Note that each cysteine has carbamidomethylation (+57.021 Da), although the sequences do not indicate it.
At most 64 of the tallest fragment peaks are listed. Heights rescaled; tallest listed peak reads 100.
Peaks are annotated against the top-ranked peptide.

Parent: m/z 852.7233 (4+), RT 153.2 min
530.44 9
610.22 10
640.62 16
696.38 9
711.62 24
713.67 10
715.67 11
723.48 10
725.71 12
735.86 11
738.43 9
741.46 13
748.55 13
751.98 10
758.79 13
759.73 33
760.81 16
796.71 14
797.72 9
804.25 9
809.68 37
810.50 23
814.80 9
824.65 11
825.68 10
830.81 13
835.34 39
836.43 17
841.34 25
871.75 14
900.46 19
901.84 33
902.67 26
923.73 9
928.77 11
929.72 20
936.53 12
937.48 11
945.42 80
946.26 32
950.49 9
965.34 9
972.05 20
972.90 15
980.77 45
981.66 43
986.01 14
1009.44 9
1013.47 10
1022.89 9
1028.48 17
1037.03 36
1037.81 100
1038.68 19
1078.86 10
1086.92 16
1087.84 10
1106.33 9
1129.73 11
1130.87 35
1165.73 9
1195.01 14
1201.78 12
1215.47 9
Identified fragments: 640.62 b6, 711.62 b7, 804.25 b16^2+, 809.68 y15^2+, 901.84 y17^2+, 945.42 y18^2+, 980.77 y19^2+, 1037.03 y20^2+ or b10, 1086.92 y21^2+, 1201.78 y11
Putative IDs:
- LGKVEIAPEVLSVIASIATSEVEGITGHFAELK (confidence 0.90)
Elemental formula: C154H255N37O49
Monoisotopic mass: 3406.8599 Da
Mass error: +1.2 ppm
Share of listed intensity explained: 26%
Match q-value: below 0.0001
Organism: Staphylococcus aureus
Precursor neutral mass: 3406.864 Da

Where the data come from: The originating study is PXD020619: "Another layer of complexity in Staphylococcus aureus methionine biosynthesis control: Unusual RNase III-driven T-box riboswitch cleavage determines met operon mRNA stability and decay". The sample originates from Staphylococcus aureus subsp. aureus str. Newman. The protease used was trypsin. Fragmentation mode: CID. Fragment tolerance: 0.5 m/z.